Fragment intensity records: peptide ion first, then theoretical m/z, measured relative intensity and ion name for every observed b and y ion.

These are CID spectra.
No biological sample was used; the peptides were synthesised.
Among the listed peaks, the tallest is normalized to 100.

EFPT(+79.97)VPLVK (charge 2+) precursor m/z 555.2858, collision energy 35
```
- (417.230 100) [y7²⁺]
- (456.318 27) [y4]
- (833.453 10) [y7]
- (368.704 4) [y6²⁺]
- (277.118 3) [b2]
- (736.400 3) [y6]
- (490.764 1) [y8²⁺]
- (654.253 1) [b5]
```

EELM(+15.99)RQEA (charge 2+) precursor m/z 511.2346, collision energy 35
```
- (466.711 100) [b7²⁺]
- (503.257 52) [y4]
- (763.377 38) [y6]
- (382.192 31) [y6²⁺]
- (892.419 22) [y7]
- (650.293 15) [y5]
- (219.098 11) [y2]
- (803.372 11) [b6]
- (338.160 9) [b5²⁺]
- (446.713 9) [y7²⁺]
- (259.092 8) [b2]
- (402.189 8) [b6²⁺]
- (675.313 6) [b5]
- (325.650 2) [y5²⁺]
- (372.177 2) [b3]
```

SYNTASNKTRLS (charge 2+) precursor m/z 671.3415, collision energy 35
```
- (562.278 100) [b10²⁺]
- (805.453 92) [y7]
- (546.294 66) [y10²⁺]
- (876.490 63) [y8]
- (476.283 47) [y4]
- (604.378 47) [y5]
- (537.230 38) [b5]
- (618.820 36) [b11²⁺]
- (977.537 33) [y9]
- (718.421 28) [y6]
- (627.826 21) [y11²⁺]
- (1091.580 21) [y10]
- (489.272 17) [y9²⁺]
- (375.235 15) [y3]
- (466.193 10) [b4]
- (967.448 10) [b9]
- (251.103 7) [b2]
- (438.749 5) [y8²⁺]
- (365.146 4) [b3]
- (624.262 4) [b6]
- (403.230 3) [y7²⁺]
- (866.400 3) [b8]
- (484.228 2) [b9²⁺]
- (219.134 1) [y2]
- (359.714 1) [y6²⁺]
- (738.305 1) [b7]
- (1123.549 1) [b10]
```

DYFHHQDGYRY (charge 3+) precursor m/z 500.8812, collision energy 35
```
- (611.773 100) [y9²⁺]
- (538.239 44) [y8²⁺]
- (251.126 38) [y3²⁺]
- (469.709 23) [y7²⁺]
- (472.188 15) [b7²⁺]
- (558.267 15) [y4]
- (401.180 10) [y6²⁺]
- (673.294 10) [y5]
- (279.098 9) [b2]
- (938.411 9) [y7]
- (700.284 7) [b5]
- (414.675 6) [b6²⁺]
- (801.353 6) [y6]
- (338.182 4) [y2]
- (563.225 3) [b4]
- (182.081 2) [y1]
- (350.646 2) [b5²⁺]
- (426.166 2) [b3]
```

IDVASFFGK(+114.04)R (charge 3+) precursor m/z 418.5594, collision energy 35
```
- (513.280 100) [y8²⁺]
- (570.793 48) [y9²⁺]
- (463.746 31) [y7²⁺]
- (474.278 25) [y3]
- (229.118 21) [b2]
- (311.177 17) [y4²⁺]
- (399.224 16) [b4]
- (428.227 11) [y6²⁺]
- (621.347 11) [y4]
- (633.324 10) [b6]
- (328.187 7) [b3]
- (384.711 4) [y5²⁺]
- (175.119 3) [y1]
- (237.643 3) [y3²⁺]
- (486.256 3) [b5]
- (855.447 2) [y6]
- (768.415 1) [y5]
```

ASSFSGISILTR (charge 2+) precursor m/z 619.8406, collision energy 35
```
- (589.367 100) [y5]
- (759.472 57) [y7]
- (846.504 55) [y8]
- (389.251 30) [y3]
- (502.335 23) [y4]
- (650.314 22) [b7]
- (276.167 20) [y2]
- (702.451 20) [y6]
- (540.806 13) [y10²⁺]
- (963.515 12) [b10]
- (993.573 12) [y9]
- (480.209 10) [b5]
- (850.430 7) [b9]
- (1080.605 7) [y10]
- (497.290 6) [y9²⁺]
- (584.322 6) [y11²⁺]
- (737.346 6) [b8]
- (537.230 5) [b6]
- (393.177 4) [b4]
- (1064.562 4) [b11]
- (246.108 2) [b3]
- (175.119 1) [y1]
```

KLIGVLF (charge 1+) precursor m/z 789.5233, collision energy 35
```
- (624.444 100) [b6]
- (511.360 78) [b5]
- (355.270 25) [b3]
- (548.344 8) [y5]
- (661.428 8) [y6]
- (412.292 5) [b4]
- (279.170 3) [y2]
- (242.186 2) [b2]
```

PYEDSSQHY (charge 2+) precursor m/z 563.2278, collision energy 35
```
- (865.332 100) [y7]
- (472.691 60) [b8²⁺]
- (736.290 40) [y6]
- (621.263 37) [y5]
- (261.123 35) [b2]
- (505.193 33) [b4]
- (1028.396 24) [y8]
- (390.166 19) [b3]
- (319.140 16) [y2]
- (807.316 14) [b7]
- (534.231 10) [y4]
- (592.225 5) [b5]
- (944.374 5) [b8]
- (514.701 4) [y8²⁺]
- (182.081 3) [y1]
- (447.199 2) [y3]
- (679.257 2) [b6]
- (311.135 1) [y5²⁺]
```

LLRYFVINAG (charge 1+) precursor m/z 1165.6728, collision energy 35
```
- (1019.604 100) [b8]
- (1090.641 87) [b9]
- (792.477 52) [b6]
- (939.505 48) [y8]
- (905.561 43) [b7]
- (1052.589 38) [y9]
- (383.277 27) [b3]
- (693.408 27) [b5]
- (546.340 13) [b4]
- (473.272 6) [y5]
- (620.340 5) [y6]
```

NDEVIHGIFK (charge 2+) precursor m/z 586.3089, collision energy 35
```
- (714.430 100) [y6]
- (601.346 56) [y5]
- (359.120 53) [b3]
- (464.287 50) [y4]
- (813.498 45) [y7]
- (1025.505 42) [b9]
- (458.188 40) [b4]
- (471.774 35) [y8²⁺]
- (383.180 33) [b7²⁺]
- (529.287 33) [y9²⁺]
- (230.077 29) [b2]
- (878.437 28) [b8]
- (942.541 26) [y8]
- (294.181 24) [y2]
- (708.331 23) [b6]
- (357.719 17) [y6²⁺]
- (571.272 13) [b5]
- (407.265 9) [y3]
- (513.256 9) [b9²⁺]
- (765.353 6) [b7]
- (301.176 3) [y5²⁺]
- (439.722 3) [b8²⁺]
- (1057.568 1) [y9]
```

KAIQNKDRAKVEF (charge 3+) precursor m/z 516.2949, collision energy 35
```
- (709.891 100) [y12²⁺]
- (674.373 43) [y11²⁺]
- (691.399 34) [b12²⁺]
- (626.878 23) [b11²⁺]
- (617.831 18) [y10²⁺]
- (375.219 12) [y6²⁺]
- (683.420 12) [b6]
- (577.344 9) [b10²⁺]
- (166.086 5) [y1]
- (477.778 5) [b8²⁺]
- (432.732 4) [y7²⁺]
- (441.282 3) [b4]
- (553.801 3) [y9²⁺]
- (278.166 2) [b5²⁺]
- (295.129 2) [y2]
- (798.447 2) [b7]
- (313.223 1) [b3]
- (394.197 1) [y3]
- (399.727 1) [b7²⁺]
- (496.780 1) [y8²⁺]
- (555.325 1) [b5]
- (593.329 1) [y5]
- (749.430 1) [y6]
```

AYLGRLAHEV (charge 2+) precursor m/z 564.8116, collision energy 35
```
- (506.272 100) [b9²⁺]
- (447.761 34) [y8²⁺]
- (441.751 33) [b8²⁺]
- (745.436 21) [b7]
- (882.494 16) [b8]
- (781.432 12) [y7]
- (894.516 12) [y8]
- (384.188 11) [y3]
- (235.108 5) [b2]
- (529.293 4) [y9²⁺]
- (674.398 4) [b6]
- (348.192 3) [b3]
- (455.225 3) [y4]
- (247.129 2) [y2]
- (391.219 2) [y7²⁺]
- (405.213 1) [b4]
```

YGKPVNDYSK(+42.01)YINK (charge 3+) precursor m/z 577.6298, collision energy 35
```
- (794.441 100) [y6]
- (469.224 47) [b8²⁺]
- (537.303 36) [y4]
- (707.409 33) [y5]
- (784.409 25) [y13²⁺]
- (774.378 23) [b7]
- (735.867 21) [b12²⁺]
- (792.888 19) [b13²⁺]
- (397.724 18) [y6²⁺]
- (479.256 17) [y7²⁺]
- (261.156 15) [y2]
- (387.693 15) [b7²⁺]
- (512.740 15) [b9²⁺]
- (374.240 11) [y3]
- (937.441 11) [b8]
- (679.325 10) [b11²⁺]
- (755.899 10) [y12²⁺]
- (349.187 8) [b3]
- (659.351 8) [b6]
- (446.240 7) [b4]
- (691.851 7) [y11²⁺]
- (957.504 7) [y7]
- (354.208 6) [y5²⁺]
- (545.308 6) [b5]
- (597.793 6) [b10²⁺]
- (536.769 3) [y8²⁺]
- (1024.473 3) [b9]
- (1072.531 3) [y8]
- (330.179 2) [b6²⁺]
- (593.791 2) [y9²⁺]
- (1285.642 2) [y10]
- (221.092 1) [b2]
```